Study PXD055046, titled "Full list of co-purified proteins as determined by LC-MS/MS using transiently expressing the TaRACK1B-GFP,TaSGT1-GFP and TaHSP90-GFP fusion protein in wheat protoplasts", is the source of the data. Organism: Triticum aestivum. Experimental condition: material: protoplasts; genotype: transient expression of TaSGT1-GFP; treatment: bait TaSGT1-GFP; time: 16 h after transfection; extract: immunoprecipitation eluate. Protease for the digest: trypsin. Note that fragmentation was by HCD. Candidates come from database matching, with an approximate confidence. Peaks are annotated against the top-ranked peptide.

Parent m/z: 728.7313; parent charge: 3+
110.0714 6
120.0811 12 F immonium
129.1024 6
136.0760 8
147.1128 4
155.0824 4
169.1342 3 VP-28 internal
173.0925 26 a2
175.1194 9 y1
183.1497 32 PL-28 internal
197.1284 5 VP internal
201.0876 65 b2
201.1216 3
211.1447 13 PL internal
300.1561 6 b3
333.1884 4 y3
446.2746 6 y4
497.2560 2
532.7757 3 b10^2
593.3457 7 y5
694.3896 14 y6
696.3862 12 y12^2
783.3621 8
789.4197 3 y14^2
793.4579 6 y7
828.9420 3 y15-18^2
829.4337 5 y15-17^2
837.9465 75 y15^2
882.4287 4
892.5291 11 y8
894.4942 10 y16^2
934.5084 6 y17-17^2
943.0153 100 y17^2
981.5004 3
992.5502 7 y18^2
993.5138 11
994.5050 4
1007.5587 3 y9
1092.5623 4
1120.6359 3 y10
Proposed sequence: AEVPLPADRDLDVVTFLASR
Confidence: 90%
Other possibilities: -
Modifications: none; Elemental formula: C97H158N26O31; Monoisotopic mass: 2183.1586 Da; Mass error: +6.1 ppm; Neutral mass: 2183.172 Da; Residues the ladder does not order: A1-E2, A7-D8, R9-D10, A18-S19